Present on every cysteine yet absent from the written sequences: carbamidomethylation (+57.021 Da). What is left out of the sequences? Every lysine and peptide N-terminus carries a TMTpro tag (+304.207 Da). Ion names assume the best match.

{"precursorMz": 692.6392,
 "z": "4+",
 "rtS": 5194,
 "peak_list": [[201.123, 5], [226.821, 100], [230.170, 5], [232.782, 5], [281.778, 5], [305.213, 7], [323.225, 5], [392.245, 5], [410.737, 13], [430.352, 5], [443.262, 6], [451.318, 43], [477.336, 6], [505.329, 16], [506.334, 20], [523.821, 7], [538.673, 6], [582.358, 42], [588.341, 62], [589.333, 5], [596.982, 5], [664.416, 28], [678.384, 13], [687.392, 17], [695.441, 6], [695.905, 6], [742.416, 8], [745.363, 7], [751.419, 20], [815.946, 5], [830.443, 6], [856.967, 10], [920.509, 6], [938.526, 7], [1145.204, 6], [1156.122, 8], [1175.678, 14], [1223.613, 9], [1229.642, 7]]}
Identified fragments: 451.32 [y1], 582.36 [y2], 695.44 [y3], 938.53 [y5], 410.74 [b4^2], 523.82 [b6^2], 1175.68 [b7], 588.34 [b7^2], 687.39 [b9^2], 751.42 [b10^2], 920.51 [y5-H2O], 678.38 [b9-H2O^2], 742.42 [b10-H2O^2], 856.97 [b12-H2O^2], 201.12 [internal TV], 305.21 [tag ion]
Rank 1: RMLDILEPTQQTVDQLMK
Probability: 0.99
Elemental formula: C108[13C]14H209N27[15N]4O36S2; Monoisotopic mass: 2766.5269 Da; Mass error: +0.3 ppm; Backbone bonds with an ion: 9 of 17; From protein: Small ribosomal subunit protein uS10 (rpsJ, Q6MJ14); Protein positions: 72-89; Species: Bdellovibrio bacteriovorus

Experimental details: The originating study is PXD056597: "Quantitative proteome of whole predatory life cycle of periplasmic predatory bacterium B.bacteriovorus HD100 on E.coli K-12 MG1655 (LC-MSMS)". Sample origin: Bdellovibrio bacteriovorus HD100. Sample details: strain: HD100 and K-12 MG1655; material: cell pellet; genotype: wild type; medium: Ca/HEPES buffer. Proteins were digested with trypsin. For these measurements the instrument was Orbitrap Fusion Lumos.